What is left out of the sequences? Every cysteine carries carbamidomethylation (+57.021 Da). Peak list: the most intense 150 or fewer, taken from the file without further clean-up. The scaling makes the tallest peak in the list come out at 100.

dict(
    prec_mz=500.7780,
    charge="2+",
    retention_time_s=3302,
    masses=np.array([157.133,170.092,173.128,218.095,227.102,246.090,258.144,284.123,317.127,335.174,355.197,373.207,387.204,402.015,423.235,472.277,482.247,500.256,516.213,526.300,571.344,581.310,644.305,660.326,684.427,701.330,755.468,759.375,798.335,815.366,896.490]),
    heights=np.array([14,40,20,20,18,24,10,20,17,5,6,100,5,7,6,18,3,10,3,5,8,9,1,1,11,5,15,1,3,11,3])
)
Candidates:
- NMALVVPEK (prob. 99%)
Formula: C44H77N11O13S
Mass error: -0.9 ppm
Intensity explained: 59%
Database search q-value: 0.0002
Observed mass: 999.541 Da
Ions assigned:
mz,ion
218.095,a2
227.102,int PE
246.090,b2
258.144,y2-H2O
317.127,b3
355.197,y3-H2O
373.207,y3
472.277,y4
571.344,y5
684.427,y6
755.468,y7

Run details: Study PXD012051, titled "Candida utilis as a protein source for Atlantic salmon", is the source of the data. organism=Salmo salar. Protein digestion was performed with trypsin. The experiment used Q Exactive as its mass spectrometer.